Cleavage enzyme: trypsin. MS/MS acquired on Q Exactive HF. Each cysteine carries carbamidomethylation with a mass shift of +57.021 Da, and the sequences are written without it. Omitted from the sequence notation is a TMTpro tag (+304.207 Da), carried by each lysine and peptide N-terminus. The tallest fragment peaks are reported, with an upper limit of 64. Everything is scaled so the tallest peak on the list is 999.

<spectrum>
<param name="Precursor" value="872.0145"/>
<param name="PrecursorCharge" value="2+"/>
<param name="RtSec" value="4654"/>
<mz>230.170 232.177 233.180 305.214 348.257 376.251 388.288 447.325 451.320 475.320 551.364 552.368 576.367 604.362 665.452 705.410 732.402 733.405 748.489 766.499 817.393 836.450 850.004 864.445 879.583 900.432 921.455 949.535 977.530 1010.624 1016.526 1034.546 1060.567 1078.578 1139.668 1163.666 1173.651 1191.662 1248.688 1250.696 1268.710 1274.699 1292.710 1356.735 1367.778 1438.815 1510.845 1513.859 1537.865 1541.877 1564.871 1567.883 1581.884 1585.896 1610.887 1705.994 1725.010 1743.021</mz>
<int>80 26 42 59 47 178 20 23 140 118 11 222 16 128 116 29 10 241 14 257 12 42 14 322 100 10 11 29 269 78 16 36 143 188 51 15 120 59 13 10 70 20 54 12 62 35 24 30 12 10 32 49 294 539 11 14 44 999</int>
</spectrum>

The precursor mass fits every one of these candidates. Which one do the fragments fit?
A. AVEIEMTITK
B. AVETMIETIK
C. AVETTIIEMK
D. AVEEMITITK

AVEEMITITK, candidate D. The counts of b and y ions that match are 14 for A, 13 for B, 9 for C and 18 for D.

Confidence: 0.99
Interpreted peaks:
- parent, 1743.021
- b(5), 864.445
- b(6), 977.530
- y(4), 766.499
- b(4), 733.405
- y(2), 552.368
- b(7), 1078.578
- b(1), 376.251
- b(7)-H2O, 1060.567
- y(1), 451.320
- b(3), 604.362
- b(8)-H2O, 1173.651
- b(2), 475.320
- y(3), 665.452
- y(5), 879.583
- y(6), 1010.624
- y(8), 1268.710
- y(9), 1367.778
- tag ion, 305.214
- b(8), 1191.662
- b(9), 1292.710
- y(7), 1139.668
- a(1), 348.257
- a(5), 836.450
- a(4), 705.410
- a(6), 949.535
- a(2), 447.325
- b(9)-H2O, 1274.699
- a(3), 576.367
- a(8), 1163.666
- y(4)-H2O, 748.489
- y(8)-H2O, 1250.696